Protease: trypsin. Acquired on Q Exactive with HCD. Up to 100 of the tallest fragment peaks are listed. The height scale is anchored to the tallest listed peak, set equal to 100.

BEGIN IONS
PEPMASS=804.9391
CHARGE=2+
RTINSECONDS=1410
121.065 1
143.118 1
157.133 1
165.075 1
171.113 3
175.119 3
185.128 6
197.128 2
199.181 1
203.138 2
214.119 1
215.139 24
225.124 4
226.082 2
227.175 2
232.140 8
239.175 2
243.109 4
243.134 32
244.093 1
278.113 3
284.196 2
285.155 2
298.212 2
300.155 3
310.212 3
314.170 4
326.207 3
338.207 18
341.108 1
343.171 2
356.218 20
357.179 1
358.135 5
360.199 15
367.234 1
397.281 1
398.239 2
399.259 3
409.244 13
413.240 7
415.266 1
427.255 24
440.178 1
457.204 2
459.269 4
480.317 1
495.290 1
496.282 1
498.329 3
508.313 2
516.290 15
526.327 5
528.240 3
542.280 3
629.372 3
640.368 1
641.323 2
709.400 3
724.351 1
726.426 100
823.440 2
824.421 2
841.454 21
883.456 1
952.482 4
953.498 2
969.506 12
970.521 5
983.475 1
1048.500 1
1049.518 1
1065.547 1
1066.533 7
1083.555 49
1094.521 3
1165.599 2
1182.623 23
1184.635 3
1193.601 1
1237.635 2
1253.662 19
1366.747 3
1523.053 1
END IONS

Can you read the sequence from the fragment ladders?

The precursor ion at m/z 804.9391 carries charge 2+, so its neutral mass is 1607.864 Da.

y series, read from the C-terminus, starting from water plus a proton (19.018):
y1 175.119: +156.101 = R
y2 232.140: +57.021 = G
y3 360.199: +128.059 = Q
y4 459.269: +99.070 = V
y5 516.290: +57.021 = G
y6 629.372: +113.082 = L/I
y7 726.426: +97.054 = P
y8 841.454: +115.028 = D
y9 969.506: +128.052 = Q
y10 1083.555: +114.049 = N
y11 1182.623: +99.068 = V
y12 1253.662: +71.039 = A
y13 1366.747: +113.085 = L/I
Delta (MH+ - last y): 242.12 = tentatively E + L/I, or K + N, order unknown

b ladder from the N-terminus, baseline proton = 1.007:
b2 243.134: +242.127 = tentatively E + L/I, or K + N, order unknown
b3 356.218: +113.084 = L/I
b4 427.255: +71.037 = A
b5 526.327: +99.072 = V
b6 640.368: +114.041 = N
b8 883.456: +243.088 = tentatively D + Q, or E + N, or G + W, order unknown

Sequence with mass gaps: {242.127}LAVNQDPLGVQGR. L stands for leucine or isoleucine, which have the same mass.

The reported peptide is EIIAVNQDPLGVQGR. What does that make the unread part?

- EI: calculated 242.127, observed 242.127
The peptide's calculated mass is 1607.863 Da.

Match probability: 99%
Fragment annotation: 143.118 [int. AV-CO] | 157.133 [int. IA-CO] | 171.113 [int. AV] | 175.119 [y1] | 185.128 [int. IA] | 199.181 [int. II-CO] | 214.119 [int. VN] | 215.139 [a2] | 225.124 [b2-H2O] | 227.175 [int. II] | 232.140 [y2] | 243.109 [int. NQ] | 243.134 [b2] | 244.093 [int. QD] | 284.196 [int. IAV] | 285.155 [int. AVN] | 298.212 [int. IIA] | 338.207 [b3-H2O] | 343.171 [y3-NH3] | 356.218 [b3] | 358.135 [int. NQD] | 360.199 [y3] | 367.234 [int. PLGV] | 397.281 [int. IIAV] | 398.239 [int. IAVN] | 399.259 [a4] | 409.244 [b4-H2O] | 427.255 [b4] | 457.204 [int. VNQD] | 459.269 [y4] | 495.290 [int. PLGVQ] | 498.329 [a5] | 508.313 [b5-H2O] | 516.290 [y5] | 526.327 [b5] | 542.280 [y10^2] | 629.372 [y6] | 640.368 [b6] | 709.400 [y7-NH3] | 726.426 [y7] | 823.440 [y8-H2O] | 824.421 [y8-NH3] | 841.454 [y8] | 883.456 [b8] | 952.482 [y9-NH3] | 969.506 [y9] | 1065.547 [y10-H2O] | 1066.533 [y10-NH3] | 1083.555 [y10] | 1165.599 [y11-NH3] | 1182.623 [y11] | 1253.662 [y12] | 1366.747 [y13]